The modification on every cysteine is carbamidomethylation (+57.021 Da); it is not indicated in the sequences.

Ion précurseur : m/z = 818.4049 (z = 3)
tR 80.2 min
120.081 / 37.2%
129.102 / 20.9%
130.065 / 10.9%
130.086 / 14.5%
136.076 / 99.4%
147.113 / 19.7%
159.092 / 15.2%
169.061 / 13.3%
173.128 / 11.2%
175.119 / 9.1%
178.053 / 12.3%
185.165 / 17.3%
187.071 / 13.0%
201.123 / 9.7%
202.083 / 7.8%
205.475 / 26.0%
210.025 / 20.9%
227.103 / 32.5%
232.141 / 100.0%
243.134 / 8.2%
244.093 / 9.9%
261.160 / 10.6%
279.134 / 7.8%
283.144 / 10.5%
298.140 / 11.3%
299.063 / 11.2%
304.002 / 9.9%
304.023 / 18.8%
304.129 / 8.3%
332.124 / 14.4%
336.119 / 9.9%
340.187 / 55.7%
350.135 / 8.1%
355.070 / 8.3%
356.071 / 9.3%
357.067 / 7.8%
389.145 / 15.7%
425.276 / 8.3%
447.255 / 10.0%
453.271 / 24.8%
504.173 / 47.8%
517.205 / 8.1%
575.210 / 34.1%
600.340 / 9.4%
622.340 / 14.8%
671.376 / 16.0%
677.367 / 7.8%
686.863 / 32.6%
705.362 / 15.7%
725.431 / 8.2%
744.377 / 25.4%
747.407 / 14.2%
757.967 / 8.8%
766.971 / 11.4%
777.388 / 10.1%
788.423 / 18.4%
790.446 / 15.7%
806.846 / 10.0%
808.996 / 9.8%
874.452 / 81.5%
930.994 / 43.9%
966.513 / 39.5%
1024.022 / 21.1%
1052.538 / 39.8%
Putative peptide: EGYGDALLFDELRADQLLSN(deam)GR (prob. 98%)
Calculated mass: 2452.1870 Da | Precursor error: +2.4 ppm | Matched intensity: 59% | Species: Homo sapiens | Measured neutral mass: 2452.193 Da | Order not shown by the fragments: E1-G2, L8-F9, L12-D15, Q16-N20
Fragment matches:
y1 +R	175.119
y2 +G	232.141
y7	788.423
y11^2+	622.340
y12^2+ +E	686.863
y13^2+ +D	744.377
y15^2+ +LF	874.452
y16^2+ +L	930.994
y17^2+ +A	966.513
y18^2+ +D	1024.022
y19^2+ +G	1052.538
b2 +EG	187.071
b3 +Y	350.135
b2-H2O	169.061
b3-H2O	332.124
b4-H2O	389.145
b5-H2O	504.173
b6-H2O	575.210
internal LS-CO	173.128
internal LS	201.123
internal EL	243.134
internal DQ	244.093
internal LF	261.160
internal YGD	336.119
immonium F	120.081
immonium Y	136.076

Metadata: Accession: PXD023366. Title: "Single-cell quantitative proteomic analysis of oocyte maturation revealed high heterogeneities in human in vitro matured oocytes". This one is from Homo sapiens. Sample details: material: oocyte (single cell); time: metaphase II; treatment: in vivo maturation. Proteins were subjected to digestion with trypsin. MS instrument: Q Exactive HF | fragmentation: HCD.